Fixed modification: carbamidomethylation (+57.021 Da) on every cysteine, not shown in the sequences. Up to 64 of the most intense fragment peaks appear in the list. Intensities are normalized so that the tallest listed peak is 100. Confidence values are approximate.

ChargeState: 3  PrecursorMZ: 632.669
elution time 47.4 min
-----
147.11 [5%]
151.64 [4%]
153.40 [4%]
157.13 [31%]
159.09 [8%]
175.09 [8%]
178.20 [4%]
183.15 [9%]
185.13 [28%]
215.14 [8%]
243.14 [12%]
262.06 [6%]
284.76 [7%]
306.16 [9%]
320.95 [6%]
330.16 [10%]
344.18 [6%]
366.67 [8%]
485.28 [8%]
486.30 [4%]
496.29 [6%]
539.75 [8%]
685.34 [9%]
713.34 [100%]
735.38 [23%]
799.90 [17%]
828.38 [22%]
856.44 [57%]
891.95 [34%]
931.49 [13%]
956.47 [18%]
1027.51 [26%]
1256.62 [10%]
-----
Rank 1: LALETIDLAKDPYFMR (firm)
Molecular formula: C87H138N20O25S | Calculated monoisotopic mass: 1894.9863 Da | Cleavages seen: 9 of 15 | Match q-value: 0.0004 | Neutral mass: 1894.985 Da
Peak labels: 157.13 -> a2, 185.13 -> b2, 215.14 -> TI internal, 243.14 -> LE internal, 306.16 -> y2, 330.16 -> TID internal, 344.18 -> LET internal, 713.34 -> y5, 735.38 -> y12^2+, 799.90 -> y13^2+, 828.38 -> y6, 856.44 -> y14^2+, 891.95 -> y15^2+, 956.47 -> y7, 1027.51 -> y8

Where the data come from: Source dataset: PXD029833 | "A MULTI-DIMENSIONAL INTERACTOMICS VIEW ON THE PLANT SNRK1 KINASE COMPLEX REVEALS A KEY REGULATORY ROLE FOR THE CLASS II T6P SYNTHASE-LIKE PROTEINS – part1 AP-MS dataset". Sample species: Arabidopsis thaliana. The proteins had been digested by trypsin.